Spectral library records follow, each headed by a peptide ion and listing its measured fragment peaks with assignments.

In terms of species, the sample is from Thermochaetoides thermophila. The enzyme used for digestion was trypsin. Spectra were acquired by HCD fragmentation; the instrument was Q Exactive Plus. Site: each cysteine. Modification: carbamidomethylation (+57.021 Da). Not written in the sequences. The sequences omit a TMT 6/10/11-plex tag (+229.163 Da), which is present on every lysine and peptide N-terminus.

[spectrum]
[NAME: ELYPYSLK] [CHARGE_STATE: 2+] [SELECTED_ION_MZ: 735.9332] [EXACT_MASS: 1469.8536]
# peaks
110.071; 0.050
120.080; 0.090
136.075; 0.043 <Imm-Y>
159.091; 0.023
173.149; 0.031
173.469; 0.091
175.118; 0.026
230.169; 0.379 <intact tag>
245.129; 0.021
248.180; 0.195
260.087; 0.026
329.237; 0.023
331.216; 0.101 <a1+>
343.253; 0.022
359.212; 0.354 <b1+>
376.274; 0.302 <y1+>
444.300; 0.104 <a2+>
447.311; 0.042
472.295; 0.476 <b2+>
489.358; 0.089 <y2+>
515.338; 0.062
576.392; 0.159 <y3+>
607.364; 0.166 <a3+>
617.289; 0.025
628.421; 0.098
629.842; 0.037
634.354; 0.028
635.359; 0.645 <b3+>
639.401; 0.025
663.387; 0.026
679.380; 0.035
694.365; 0.060
714.036; 0.063
714.367; 0.088
714.703; 0.034
726.928; 0.073 <precursor-H2O++>
727.491; 0.047
732.407; 0.041 <b4+>
739.453; 0.076 <y4+>
760.439; 0.105
767.897; 0.026
788.436; 0.029
791.766; 0.027
792.103; 0.039
792.437; 0.029
803.420; 0.023
835.506; 0.039
836.506; 1.000 <y5+>
844.936; 0.025
845.433; 0.033
853.939; 0.021
867.475; 0.027 <a5+>
890.435; 0.021
895.476; 0.072 <b5+>
939.973; 0.027
982.503; 0.075 <b6+>
999.569; 0.270 <y6+>
1077.568; 0.024
1095.588; 0.040 <b7+>
1112.652; 0.148 <y7+>
1226.665; 0.021
1241.690; 0.077
1312.730; 0.061
1313.732; 0.285
Conf.: 99%

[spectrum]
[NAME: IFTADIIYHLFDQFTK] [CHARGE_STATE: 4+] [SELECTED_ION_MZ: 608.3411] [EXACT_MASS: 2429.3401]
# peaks
101.070; 0.043 <Imm-Q>
110.071; 0.246 <Imm-H>
120.080; 0.670 <Imm-F>
136.075; 0.094 <Imm-Y>
159.091; 0.034
173.466; 0.394
201.122; 0.052
223.154; 0.038 <internal-HL-CO>
230.169; 0.084 <intact tag>
239.094; 0.031
239.164; 0.056 <y2++>
248.179; 0.036
251.149; 0.078 <internal-HL>
287.684; 0.029
301.129; 0.118 <internal-YH>
303.693; 0.039 <y3-H2O++>
343.253; 0.085 <b1+>
359.209; 0.029
376.274; 0.628 <y1+>
414.212; 0.177 <internal-IYH>
433.296; 0.034
459.312; 0.040 <y2-H2O+>
476.317; 0.041
477.322; 1.000 <y2+>
487.305; 0.033
490.321; 0.111 <b2+>
502.302; 0.042
513.244; 0.053 <internal-HLFD>
527.296; 0.054 <internal-IIYH>
530.271; 0.038
573.363; 0.091 <b3-H2O+>
591.368; 0.134 <b3+>
606.379; 0.061 <y3-H2O+>
624.332; 0.029 <y8-NH3++>
624.390; 0.271 <y3+>
638.368; 0.036
652.365; 0.230 <b9++>
662.407; 0.103 <b4+>
676.307; 0.052
694.910; 0.038
708.905; 0.195 <b10++>
714.881; 0.031
717.410; 0.071
719.434; 0.034
734.433; 0.031 <y4-H2O+>
735.423; 0.077 <y4-NH3+>
776.428; 0.038
777.432; 0.633 <b5+>
782.441; 0.071 <b11++>
789.393; 0.049
804.367; 0.048
839.953; 0.375 <b12++>
848.465; 0.220
867.470; 0.036 <y5+>
889.983; 0.048
890.518; 0.295 <b6+>
903.479; 0.031
903.982; 0.205 <b13++>
996.532; 0.040 <y6-H2O+>
1003.600; 0.252 <b7+>
1014.538; 0.069 <y6+>
1127.622; 0.050 <y7+>
1166.664; 0.287 <b8+>
1931.515; 0.028
Conf.: 99%